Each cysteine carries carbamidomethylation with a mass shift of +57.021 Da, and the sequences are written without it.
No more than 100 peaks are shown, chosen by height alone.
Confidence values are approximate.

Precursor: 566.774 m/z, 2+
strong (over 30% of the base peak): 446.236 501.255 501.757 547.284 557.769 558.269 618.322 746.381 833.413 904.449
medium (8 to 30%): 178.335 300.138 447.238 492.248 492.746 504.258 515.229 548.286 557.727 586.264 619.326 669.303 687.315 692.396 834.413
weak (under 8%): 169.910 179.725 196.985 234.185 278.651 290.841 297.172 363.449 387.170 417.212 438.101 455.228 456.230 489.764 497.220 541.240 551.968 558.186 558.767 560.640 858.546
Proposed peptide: MPASQATPSSR [very high, 99%]
Mods: none
Elemental formula: C45H77N15O17S
Monoisotopic mass: 1131.5343 Da
Bonds covered: 7 of 10
Observed mass: 1131.533 Da
Residues whose order the peaks leave open: P8-R11
Annotation:
446.236: y4+
547.284: y5+
618.322: y6+
746.381: y7+
833.413: y8+
417.212: y8++
904.449: y9+
501.255: y10++
300.138: b3+
387.170: b4+
515.229: b5+
586.264: b6+
687.315: b7+
492.248: y10-H2O++
497.220: b5-H2O+
669.303: b7-H2O+
558.269: a6+
557.769: p-H2O++
455.228: int(PASQA)
447.238: y4+ 13C
492.746: y10-H2O++ 13C
501.757: y10++ 13C
548.286: y5+ 13C
619.326: y6+ 13C
834.413: y8+ 13C

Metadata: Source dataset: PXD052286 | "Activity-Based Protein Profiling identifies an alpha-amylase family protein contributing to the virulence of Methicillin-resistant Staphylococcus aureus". The sample is from Staphylococcus aureus. The protease used was trypsin. MS instrument: LTQ Orbitrap | fragmentation: CID.